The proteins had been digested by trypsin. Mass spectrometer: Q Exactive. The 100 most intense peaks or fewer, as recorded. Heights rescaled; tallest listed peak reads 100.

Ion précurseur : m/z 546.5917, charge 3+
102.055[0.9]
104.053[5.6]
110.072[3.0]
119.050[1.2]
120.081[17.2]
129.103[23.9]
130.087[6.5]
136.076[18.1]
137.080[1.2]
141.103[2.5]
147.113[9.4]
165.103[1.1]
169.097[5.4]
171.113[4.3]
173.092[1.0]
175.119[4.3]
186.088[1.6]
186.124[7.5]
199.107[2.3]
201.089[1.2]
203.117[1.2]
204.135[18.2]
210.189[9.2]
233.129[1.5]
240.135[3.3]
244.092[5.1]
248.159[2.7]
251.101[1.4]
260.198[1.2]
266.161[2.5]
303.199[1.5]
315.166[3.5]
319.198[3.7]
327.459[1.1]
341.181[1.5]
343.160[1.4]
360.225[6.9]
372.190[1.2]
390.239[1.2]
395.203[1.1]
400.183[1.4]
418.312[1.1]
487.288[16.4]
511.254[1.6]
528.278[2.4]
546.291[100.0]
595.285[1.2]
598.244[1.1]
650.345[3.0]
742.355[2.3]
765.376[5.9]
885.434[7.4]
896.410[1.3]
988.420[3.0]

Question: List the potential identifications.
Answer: KHEAEFMDYPAATK
Certainty: 99%

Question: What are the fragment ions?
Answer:
ion	m/z
imm(E)	102.055
imm(M)	104.053
imm(H)	110.072
imm(F)	120.081
y1-18	129.103
y1-17	130.087
imm(Y)	136.076
imm(Y) M+1	137.080
int PA-28	141.103
y1	147.113
int PA	169.097
int AT	173.092
int PAA	240.135
y2	248.159
b2	266.161
y3	319.198
int PAAT	341.181
y4	390.239
b3	395.203
y5	487.288
b5	595.285
y6	650.345
b6	742.355
y7	765.376
y8	896.410
b8	988.420

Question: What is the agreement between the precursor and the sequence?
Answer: Calculation gives m/z 546.5925, hence an error of -1.4 ppm.